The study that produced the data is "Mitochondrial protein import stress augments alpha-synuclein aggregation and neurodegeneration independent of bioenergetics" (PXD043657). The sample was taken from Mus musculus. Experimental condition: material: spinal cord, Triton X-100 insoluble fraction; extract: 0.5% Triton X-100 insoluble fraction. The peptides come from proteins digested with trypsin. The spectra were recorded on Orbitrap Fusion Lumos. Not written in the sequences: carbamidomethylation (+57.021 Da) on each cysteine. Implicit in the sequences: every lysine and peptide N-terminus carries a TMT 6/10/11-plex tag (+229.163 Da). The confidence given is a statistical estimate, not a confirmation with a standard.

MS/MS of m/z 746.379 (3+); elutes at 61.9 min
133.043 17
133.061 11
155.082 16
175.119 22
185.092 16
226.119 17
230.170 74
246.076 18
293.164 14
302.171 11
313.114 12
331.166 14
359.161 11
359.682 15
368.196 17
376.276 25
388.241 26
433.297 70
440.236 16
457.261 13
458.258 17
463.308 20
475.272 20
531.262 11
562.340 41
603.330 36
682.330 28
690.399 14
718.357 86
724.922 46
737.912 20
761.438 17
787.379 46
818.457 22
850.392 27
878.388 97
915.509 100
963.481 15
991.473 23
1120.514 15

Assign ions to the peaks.
376.276 y1 +K, 433.297 y2 +G, 562.340 y3 +E, 690.399 y4 +Q, 761.438 y5 +A, 818.457 y6 +G, 915.509 y7 +P, 458.258 y7^2, 388.241 b2 +SA, 475.272 b3 +S, 603.330 b4 +Q, 718.357 b5 +D, 878.388 b6 +C, 991.473 b7 +I, 1120.514 b8 +E, 457.261 b3-H2O, 850.392 a6, 963.481 a7, 155.082 internal-PG, 226.119 internal-PGA, 133.043 immonium C(cam), 230.170 intact tag

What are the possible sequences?
SASQDCIETTPGAQEGK
Probability: 0.99
Runners-up: none

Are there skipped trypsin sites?
Count: 0.

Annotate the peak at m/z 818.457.
At m/z 818.457: y6, corresponding to the last 6 residues (GAQEGK), charge 1+.

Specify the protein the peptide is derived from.
Amyloid-beta A4 precursor protein-binding family A member 2 (Apba2, P98084), residues 479 to 495.

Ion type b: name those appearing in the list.
b2, b3, b4, b5, b6, b7 and b8.